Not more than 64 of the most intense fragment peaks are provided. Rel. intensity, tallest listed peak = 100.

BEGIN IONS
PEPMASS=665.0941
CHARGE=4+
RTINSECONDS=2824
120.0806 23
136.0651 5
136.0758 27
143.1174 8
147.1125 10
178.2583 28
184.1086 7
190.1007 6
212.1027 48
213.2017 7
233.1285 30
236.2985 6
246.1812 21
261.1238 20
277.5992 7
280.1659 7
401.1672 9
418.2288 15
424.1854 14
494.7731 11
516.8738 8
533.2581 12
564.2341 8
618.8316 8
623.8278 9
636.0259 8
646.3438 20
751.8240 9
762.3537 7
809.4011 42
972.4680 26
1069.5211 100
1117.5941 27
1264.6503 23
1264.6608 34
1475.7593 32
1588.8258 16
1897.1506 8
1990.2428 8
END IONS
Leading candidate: NK[+58.0055]KFELGLEFPNLPYYIDGDVK 35%; or NKK[+58.0055]FELGLEFPNLPYYIDGDVK 30%; or something else 35%
These differ only in where the modification sits.
Observed mass: 2656.347 Da
Fragment assignments for the first candidate: y1 147.1125 | y2 246.1812 | y4 418.2288 | y5 533.2581 | y6 646.3438 | y7 809.4011 | y8 972.4680 | y9 1069.5211 | b8++ 494.7731 | b9 1117.5941 | b10 1264.6608 | b12 1475.7593 | b13 1588.8258 | b10-H2O++ 623.8278 | internal PN-CO 184.1086 | internal PN 212.1027 | internal PY-CO 233.1285 | internal PY 261.1238 | internal IDGD 401.1672 | internal PYY 424.1854 | Imm-F 120.0806 | Imm-Y 136.0758

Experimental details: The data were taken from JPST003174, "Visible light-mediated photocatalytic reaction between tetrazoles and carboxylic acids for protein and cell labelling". Experimental condition: material: glutathione S-transferase protein. The protein sample was treated with trypsin for digestion. Ion dissociation was performed by HCD.